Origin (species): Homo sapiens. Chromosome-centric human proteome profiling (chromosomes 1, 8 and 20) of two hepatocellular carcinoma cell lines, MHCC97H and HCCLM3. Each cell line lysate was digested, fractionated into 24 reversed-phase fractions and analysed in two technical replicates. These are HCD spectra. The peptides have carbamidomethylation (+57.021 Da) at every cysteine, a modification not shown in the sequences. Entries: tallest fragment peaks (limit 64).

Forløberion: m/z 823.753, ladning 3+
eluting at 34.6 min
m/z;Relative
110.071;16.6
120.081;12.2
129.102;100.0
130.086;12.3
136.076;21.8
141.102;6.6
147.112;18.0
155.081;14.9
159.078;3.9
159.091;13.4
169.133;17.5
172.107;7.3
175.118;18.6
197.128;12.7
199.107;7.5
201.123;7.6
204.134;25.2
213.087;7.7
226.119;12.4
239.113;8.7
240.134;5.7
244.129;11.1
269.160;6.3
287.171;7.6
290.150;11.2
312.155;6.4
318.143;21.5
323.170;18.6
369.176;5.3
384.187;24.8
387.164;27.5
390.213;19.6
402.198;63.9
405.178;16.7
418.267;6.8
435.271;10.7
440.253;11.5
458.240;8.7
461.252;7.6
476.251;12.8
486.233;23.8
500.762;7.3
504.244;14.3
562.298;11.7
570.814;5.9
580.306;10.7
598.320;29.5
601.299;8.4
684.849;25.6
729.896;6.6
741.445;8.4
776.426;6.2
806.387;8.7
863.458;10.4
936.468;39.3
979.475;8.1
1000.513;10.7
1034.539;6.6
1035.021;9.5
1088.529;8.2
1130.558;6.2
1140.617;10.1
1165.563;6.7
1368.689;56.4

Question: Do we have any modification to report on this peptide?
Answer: No, none.

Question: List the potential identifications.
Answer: GTKDPVPGYSVPAAEHSTITAWGK (very high)

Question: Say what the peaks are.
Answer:
110.071,H immonium
129.102,y1-H2O
130.086,y1-NH3
136.076,Y immonium
147.112,y1
155.081,int PG
159.078,b2
159.091,W immonium
169.133,int PV-CO
197.128,int PV
204.134,y2
213.087,int DP
240.134,int PAA
244.129,int KD
269.160,b3-H2O
287.171,b3
312.155,int DPV
318.143,int PGY
369.176,int PAAE
384.187,b4-H2O
390.213,y3
402.198,b4
405.178,int PGYS
440.253,int KDPV
461.252,y4
500.762,y9 2+
504.244,int PGYSV
562.298,y5
580.306,b6-H2O
598.320,b6
601.299,int PVPGYS
684.849,y13 2+
776.426,y7
863.458,y8
936.468,y18 2+
1000.513,y9
1034.539,y20 2+
1368.689,y13

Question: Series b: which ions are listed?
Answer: b2, b3, b4 and b6.

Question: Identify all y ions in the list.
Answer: y1, y2, y3, y4, y5, y7, y8, y9, y13, y18 and y20.